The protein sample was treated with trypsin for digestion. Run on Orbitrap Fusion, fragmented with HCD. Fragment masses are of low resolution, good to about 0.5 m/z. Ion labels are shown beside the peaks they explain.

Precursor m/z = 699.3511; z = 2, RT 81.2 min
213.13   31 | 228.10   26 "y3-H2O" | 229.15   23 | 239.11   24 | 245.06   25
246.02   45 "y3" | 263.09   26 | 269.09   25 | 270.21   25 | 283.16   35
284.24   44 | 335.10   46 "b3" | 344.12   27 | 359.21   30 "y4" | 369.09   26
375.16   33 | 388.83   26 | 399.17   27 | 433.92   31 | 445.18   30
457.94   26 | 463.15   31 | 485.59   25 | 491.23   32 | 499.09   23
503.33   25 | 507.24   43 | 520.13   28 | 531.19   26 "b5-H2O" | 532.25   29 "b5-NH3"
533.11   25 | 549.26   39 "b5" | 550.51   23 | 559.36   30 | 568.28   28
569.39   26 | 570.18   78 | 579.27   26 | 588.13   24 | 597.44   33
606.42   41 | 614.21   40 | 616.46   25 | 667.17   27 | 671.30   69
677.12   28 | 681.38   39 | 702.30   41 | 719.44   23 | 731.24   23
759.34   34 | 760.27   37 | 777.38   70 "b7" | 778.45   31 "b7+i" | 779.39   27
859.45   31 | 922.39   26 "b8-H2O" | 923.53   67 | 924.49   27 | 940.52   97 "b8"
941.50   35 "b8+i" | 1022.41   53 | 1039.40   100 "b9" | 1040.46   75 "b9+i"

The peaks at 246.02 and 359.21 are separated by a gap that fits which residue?
The gap comes to 113.19. The residue that fits is leucine or isoleucine (L/I), residue mass 113.08.

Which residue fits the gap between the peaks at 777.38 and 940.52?
Difference 163.14, in line with tyrosine (Y) (residue mass 163.06).

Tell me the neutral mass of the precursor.
Evaluating 2 × (m/z − 1.00728) gives 1396.688 Da.

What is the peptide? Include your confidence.
1) YGNVDLDYVLGIG (very strong)

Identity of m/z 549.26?
The peak at m/z 549.26 belongs to b5, i.e. the first 5 residues (YGNVD), charge 1+.